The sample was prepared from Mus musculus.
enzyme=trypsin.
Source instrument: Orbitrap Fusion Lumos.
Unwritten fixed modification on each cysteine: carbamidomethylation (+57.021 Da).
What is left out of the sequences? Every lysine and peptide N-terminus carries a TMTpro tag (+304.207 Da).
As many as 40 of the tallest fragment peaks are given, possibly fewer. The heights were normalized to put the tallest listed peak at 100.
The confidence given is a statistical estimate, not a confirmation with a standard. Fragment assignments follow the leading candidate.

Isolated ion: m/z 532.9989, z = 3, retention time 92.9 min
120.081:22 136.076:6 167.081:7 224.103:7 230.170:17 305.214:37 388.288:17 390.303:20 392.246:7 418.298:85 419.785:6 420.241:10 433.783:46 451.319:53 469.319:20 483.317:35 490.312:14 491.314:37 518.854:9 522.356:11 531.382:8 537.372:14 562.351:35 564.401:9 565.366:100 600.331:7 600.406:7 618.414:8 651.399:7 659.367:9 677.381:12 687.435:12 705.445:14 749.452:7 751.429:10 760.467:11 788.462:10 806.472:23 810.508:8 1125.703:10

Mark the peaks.
451.319 y1 +K; 522.356 y2 +A; 651.399 y3 +E; 418.298 b1 +I; 531.382 b2 +L; 618.414 b3 +S; 705.445 b4 +S; 600.406 b3-H2O; 687.435 b4-H2O; 390.303 a1; 305.214 cleaved tag

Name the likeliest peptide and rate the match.
ILSSLQEAK
Chance of being right: 99%

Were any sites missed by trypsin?
Zero.